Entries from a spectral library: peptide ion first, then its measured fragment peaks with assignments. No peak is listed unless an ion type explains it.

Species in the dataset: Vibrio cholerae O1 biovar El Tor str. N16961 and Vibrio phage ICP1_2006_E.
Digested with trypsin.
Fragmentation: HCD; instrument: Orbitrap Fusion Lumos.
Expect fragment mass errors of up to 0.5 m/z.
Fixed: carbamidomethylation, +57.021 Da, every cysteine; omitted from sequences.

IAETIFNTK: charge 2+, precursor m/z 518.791
1) 120.0 = 28 <immonium F>
2) 129.0 = 16 <y1-H2O+>
3) 147.1 = 15 <y1+>
4) 157.1 = 100 <a2+>
5) 185.1 = 62 <b2+>
6) 230.1 = 14 <y2-H2O+>
7) 231.0 = 15 <y2-NH3+>
8) 248.1 = 39 <y2+>
9) 344.1 = 22 <y3-H2O+>
10) 345.1 = 32 <y3-NH3+>
11) 362.1 = 46 <y3+>
12) 492.2 = 20 <y4-NH3+>
13) 509.2 = 46 <y4+>
14) 622.3 = 17 <y5+>
Conf.: 0.99

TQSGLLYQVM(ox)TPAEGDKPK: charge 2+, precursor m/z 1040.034
1) 226.1 = 21 <y2-H2O+>
2) 230.1 = 41 <b2+>
3) 244.1 = 50 <y2+>
4) 356.1 = 29 <b4-H2O+>
5) 372.3 = 55 <y3+>
6) 373.1 = 18 <y3+ iso1>
7) 374.0 = 23 <b4+>
8) 459.1 = 18 <a5+>
9) 469.1 = 26 <b5-H2O+>
10) 470.2 = 77 <b5-NH3+ or y4-NH3+>
11) 487.1 = 17 <y4+ or b5+>
12) 544.2 = 36 <y5+>
13) 841.3 = 100 <y8+>
14) 842.3 = 27 <y8+ iso1>
15) 925.3 = 19 <y17++ or y9-NH3+>
16) 942.3 = 30 <y9+>
17) 1089.4 = 16 <y10+>
Conf.: 0.99

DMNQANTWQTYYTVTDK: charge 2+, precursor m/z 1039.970
1) 147.1 = 37 <y1+>
2) 159.0 = 29 <immonium W>
3) 219.1 = 82 <a2+>
4) 230.0 = 28 <b2-NH3+>
5) 247.0 = 59 <b2+>
6) 262.1 = 61 <y2+>
7) 343.1 = 21 <b3-H2O+>
8) 361.0 = 47 <b3+>
9) 363.1 = 100 <y3+>
10) 462.2 = 42 <y4+>
11) 489.1 = 24 <b4+>
12) 563.2 = 41 <y5+>
13) 726.2 = 49 <y6+>
Conf.: 0.99

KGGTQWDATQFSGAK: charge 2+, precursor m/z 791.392
1) 129.0 = 100 <y1-H2O+>
2) 147.2 = 49 <y1+>
3) 159.1 = 27 <immonium W>
4) 275.1 = 45 <y3+>
5) 326.2 = 23 <b4-H2O+>
6) 345.1 = 18 <y4-NH3+>
7) 362.2 = 76 <y4+>
8) 454.2 = 17 <b5-H2O+>
9) 473.2 = 17 <b9++>
10) 509.1 = 33 <y5+>
11) 658.1 = 22 <b6+>
12) 738.2 = 29 <y7+>
13) 773.2 = 21 <b7+>
14) 844.5 = 25 <b8+>
15) 928.3 = 22 <b9-NH3+>
Conf.: 0.99